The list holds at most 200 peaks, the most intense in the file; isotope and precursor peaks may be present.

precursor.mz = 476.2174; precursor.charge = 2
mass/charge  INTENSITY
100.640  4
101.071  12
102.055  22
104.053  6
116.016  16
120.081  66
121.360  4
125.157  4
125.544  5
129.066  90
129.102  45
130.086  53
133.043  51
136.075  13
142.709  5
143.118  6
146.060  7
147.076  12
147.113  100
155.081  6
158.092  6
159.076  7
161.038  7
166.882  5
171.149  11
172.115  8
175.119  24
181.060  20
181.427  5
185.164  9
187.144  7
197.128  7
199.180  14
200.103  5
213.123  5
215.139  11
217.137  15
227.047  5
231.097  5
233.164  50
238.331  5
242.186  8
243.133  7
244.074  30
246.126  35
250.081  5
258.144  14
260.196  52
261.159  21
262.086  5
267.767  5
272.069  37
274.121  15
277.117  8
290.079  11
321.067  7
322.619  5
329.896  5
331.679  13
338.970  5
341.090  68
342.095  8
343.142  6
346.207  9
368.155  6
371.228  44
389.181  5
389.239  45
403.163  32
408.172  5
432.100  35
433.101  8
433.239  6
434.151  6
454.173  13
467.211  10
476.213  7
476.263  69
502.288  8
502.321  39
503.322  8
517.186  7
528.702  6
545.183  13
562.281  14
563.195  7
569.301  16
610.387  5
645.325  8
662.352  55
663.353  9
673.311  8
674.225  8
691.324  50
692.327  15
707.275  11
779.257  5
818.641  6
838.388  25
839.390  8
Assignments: 147.11 -> y1 +K, 260.20 -> y2 +I, 389.24 -> y3 +E, 502.32 -> y4 +I, 662.35 -> y5 +C(cam), 331.68 -> y5²⁺, 290.08 -> b2 +EC(cam), 563.20 -> b4 +C(cam)I, 129.10 -> y1-H2O, 130.09 -> y1-NH3, 242.19 -> y2-H2O, 371.23 -> y3-H2O, 645.33 -> y5-NH3, 272.07 -> b2-H2O, 432.10 -> b3-H2O, 545.18 -> b4-H2O, 674.23 -> b5-H2O, 102.06 -> a1, 262.09 -> a2, 467.21 -> parent-H2O²⁺, 476.21 -> parent²⁺, 403.16 -> C(cam)IE internal, 434.15 -> C(cam)C(cam)I internal, 133.04 -> immonium C(cam), 433.10 -> b3-H2O+i, 503.32 -> y4+i, 663.35 -> y5+i
First choice: EC(cam)C(cam)IEIK
Estimated probability: 99%
Theoretical neutral mass: 950.4201 Da | Mass error: +0.1 ppm | Cleavages seen: 5 of 6 | Source protein: Bm2004 (Bm2004, A0A0H5SPE4) | Protein positions: 94-100 | Taxon: Brugia malayi | Residues the ladder does not order: E1-C2

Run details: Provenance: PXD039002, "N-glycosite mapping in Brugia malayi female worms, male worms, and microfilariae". The sample material stems from Brugia malayi. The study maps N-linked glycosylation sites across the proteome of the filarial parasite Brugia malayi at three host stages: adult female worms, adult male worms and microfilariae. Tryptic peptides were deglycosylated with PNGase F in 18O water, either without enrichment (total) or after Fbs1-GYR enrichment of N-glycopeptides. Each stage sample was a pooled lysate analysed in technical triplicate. Recorded for this sample: material: whole worms; time: adult male; treatment: PNGase F deglycosylation in 18O water; extract: total tryptic peptides (no enrichment). Proteolytic enzyme: trypsin. The experiment used Q Exactive as its mass spectrometer.